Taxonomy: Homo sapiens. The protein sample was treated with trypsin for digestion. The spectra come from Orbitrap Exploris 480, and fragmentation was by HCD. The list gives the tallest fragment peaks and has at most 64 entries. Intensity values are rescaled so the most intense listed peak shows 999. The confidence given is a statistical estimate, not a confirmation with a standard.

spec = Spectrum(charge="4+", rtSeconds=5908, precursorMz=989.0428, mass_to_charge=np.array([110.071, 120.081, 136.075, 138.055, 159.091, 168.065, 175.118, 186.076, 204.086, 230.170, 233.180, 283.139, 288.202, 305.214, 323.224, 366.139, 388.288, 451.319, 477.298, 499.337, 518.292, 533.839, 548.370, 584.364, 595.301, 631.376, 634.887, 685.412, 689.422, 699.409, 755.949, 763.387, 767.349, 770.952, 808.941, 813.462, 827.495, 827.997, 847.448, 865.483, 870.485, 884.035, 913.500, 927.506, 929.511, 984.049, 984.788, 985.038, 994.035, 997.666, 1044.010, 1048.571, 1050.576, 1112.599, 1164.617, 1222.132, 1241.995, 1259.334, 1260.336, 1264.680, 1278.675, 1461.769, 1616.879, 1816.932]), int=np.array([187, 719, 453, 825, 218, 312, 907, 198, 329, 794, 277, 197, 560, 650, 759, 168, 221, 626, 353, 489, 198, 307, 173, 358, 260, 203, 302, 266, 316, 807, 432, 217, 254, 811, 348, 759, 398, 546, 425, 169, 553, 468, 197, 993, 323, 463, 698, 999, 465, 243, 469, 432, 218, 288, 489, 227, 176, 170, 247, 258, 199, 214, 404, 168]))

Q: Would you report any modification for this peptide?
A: Yes. Mods: a TMTpro tag on the N-terminus, a TMTpro tag on K2 and a TMTpro tag on K19.

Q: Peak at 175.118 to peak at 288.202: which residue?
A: A gap of 113.084 fits leucine or isoleucine (L/I), residue mass 113.084.

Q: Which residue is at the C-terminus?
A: Arginine, i.e. R.

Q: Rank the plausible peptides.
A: [+304.2071]-SK[+304.2071]ELTTEIDNNIEQISSYK[+304.2071]SEITELR (0.99)

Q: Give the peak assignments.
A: 136.075 imm Y, 175.118 y1, 288.202 y2, 305.214 whole tag, 477.298 b3++, 518.292 y4, 533.839 b4++, 584.364 b5++, 631.376 y5, 634.887 b6++, 699.409 b7++, 755.949 b8++, 808.941 y11++, 813.462 b9++, 847.448 y7, 865.483 y12++, 870.485 b10++, 927.506 b11++, 929.511 y13++, 984.049 b12++, 984.788 parent-NH3++++, 985.038 y14-H2O++, 994.035 y14++, 1048.571 b13++, 1050.576 y15++, 1112.599 b14++, 1164.617 y17++, 1222.132 y18++, 1278.675 y19++, 1616.879 y11

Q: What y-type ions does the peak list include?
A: y1, y2, y4, y5, y7, y11, y12, y13, y14, y15, y17, y18 and y19.

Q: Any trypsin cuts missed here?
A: Total missed: 2 (after K2 and K19).

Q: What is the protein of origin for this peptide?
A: Keratin, type I cytoskeletal 10 (KRT10, P13645), residues 344 to 369.